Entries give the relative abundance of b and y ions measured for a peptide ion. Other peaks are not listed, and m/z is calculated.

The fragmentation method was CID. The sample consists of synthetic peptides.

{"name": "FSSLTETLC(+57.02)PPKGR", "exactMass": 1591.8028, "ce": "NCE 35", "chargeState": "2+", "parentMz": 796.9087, "Mz": [232.140,235.108,322.140,360.235,414.231,435.224,457.288,529.277,536.271,554.341,579.800,636.342,665.314,679.858,681.342,709.853,714.372,723.375,766.362,827.456,879.446,928.503,1039.476,1057.546,1136.529,1158.594,1271.678,1358.710,1361.677,1418.698,1445.742], "ab": [0.03,0.01,0.08,0.03,0.02,0.02,0.07,0.05,0.04,1.00,0.10,0.09,0.06,0.17,0.05,0.03,0.50,0.10,0.17,0.19,0.04,0.37,0.09,0.21,0.01,0.25,0.02,0.01,0.03,0.04,0.01], "ion": ["y2","b2","b3","y3","y7(2+)","b4","y4","y9(2+)","b5","y5","y10(2+)","y11(2+)","b6","y12(2+)","b12(2+)","b13(2+)","y6","y13(2+)","b7","y7","b8","y8","b9","y9","b10","y10","y11","y12","b12","b13","y13"]}

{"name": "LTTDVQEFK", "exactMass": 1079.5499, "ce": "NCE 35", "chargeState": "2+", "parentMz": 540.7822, "Mz": [215.139,276.145,294.181,316.187,325.679,383.193,423.224,431.214,433.716,484.240,530.282,551.282,650.351,658.341,765.378,787.383,866.425,934.452,967.473], "ab": [0.23,0.01,0.10,0.01,0.01,0.01,0.07,0.04,0.09,0.04,0.06,0.09,0.09,0.04,0.13,0.06,1.00,0.04,0.08], "ion": ["b2","y4(2+)","y2","b3","y5(2+)","y6(2+)","y3","b4","y7(2+)","y8(2+)","b5","y4","y5","b6","y6","b7","y7","b8","y8"]}

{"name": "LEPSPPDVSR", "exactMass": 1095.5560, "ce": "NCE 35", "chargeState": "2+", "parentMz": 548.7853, "Mz": [175.119,243.134,262.151,287.153,335.680,340.187,361.219,379.196,427.219,427.722,476.246,492.243,524.271,573.299,621.324,670.352,736.351,757.384,835.420,854.437,922.452], "ab": [0.01,0.04,0.01,0.01,0.03,0.01,0.01,0.01,0.01,1.00,0.01,0.01,0.01,0.01,0.01,0.03,0.01,0.01,0.01,0.13,0.01], "ion": ["y1","b2","y2","y5(2+)","y6(2+)","b3","y3","y7(2+)","b4","y8(2+)","y4","y9(2+)","b5","y5","b6","y6","b7","y7","b8","y8","b9"]}

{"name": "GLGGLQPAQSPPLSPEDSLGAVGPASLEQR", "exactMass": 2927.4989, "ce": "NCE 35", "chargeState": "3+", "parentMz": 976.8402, "Mz": [285.156,303.178,352.190,398.240,429.227,432.220,478.762,526.298,542.791,545.304,599.333,623.351,632.336,694.388,700.362,703.373,800.426,813.410,822.447,857.448,909.479,913.468,956.516,961.995,1006.532,1010.521,1027.553,1054.037,1084.575,1103.584,1118.066,1153.585,1197.659,1202.111,1216.668,1266.141,1284.691,1303.700,1322.682,1351.193,1379.704,1399.718,1400.753,1528.760,1529.796,1625.813,1644.823,1712.845,1731.855,1825.929,1844.939,1901.960,1972.997], "ab": [0.01,0.02,0.01,0.02,0.01,0.03,0.01,0.13,0.02,0.05,0.02,0.01,0.06,0.04,0.02,0.01,0.47,0.07,0.14,1.00,0.19,0.10,0.15,0.03,0.04,0.17,0.13,0.08,0.16,0.01,0.03,0.01,0.02,0.20,0.15,0.03,0.01,0.12,0.01,0.01,0.02,0.01,0.01,0.01,0.02,0.01,0.01,0.01,0.01,0.01,0.01,0.01,0.01], "ion": ["b4","y2","y6(2+)","b5","y8(2+)","y3","y9(2+)","b6","y11(2+)","y4","y12(2+)","b7","y5","b8","y14(2+)","y6","y7","y16(2+)","b9","y8","b10","y18(2+)","y9","y19(2+)","b11","y20(2+)","y10","y21(2+)","y11","b12","y22(2+)","y23(2+)","y12","y24(2+)","b13","y25(2+)","y13","b14","y26(2+)","y27(2+)","y28(2+)","y14","b15","y15","b16","y16","b17","y17","b18","y18","b19","b20","b21"]}

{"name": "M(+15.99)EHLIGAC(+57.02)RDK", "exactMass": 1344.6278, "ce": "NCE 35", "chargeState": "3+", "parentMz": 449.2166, "Mz": [147.113,262.140,264.118,277.085,289.639,320.660,325.158,349.171,353.669,384.689,410.211,414.144,464.704,466.753,527.228,535.282,542.755,578.271,599.803,600.268,640.312,649.309,697.334,706.330,768.371,819.414,928.402,932.498], "ab": [0.07,0.01,0.02,0.08,0.07,0.02,0.06,0.01,0.30,0.02,0.21,0.10,0.01,0.32,0.13,1.00,0.02,0.22,0.69,0.69,0.10,0.04,0.06,0.22,0.02,0.05,0.01,0.01], "ion": ["y1","y2","b4(2+)","b2","y4(2+)","b5(2+)","y5(2+)","b6(2+)","y6(2+)","b7(2+)","y7(2+)","b3","b8(2+)","y8(2+)","b4","y9(2+)","b9(2+)","y4","y10(2+)","b10(2+)","b5","y5","b6","y6","b7","y7","b8","y8"]}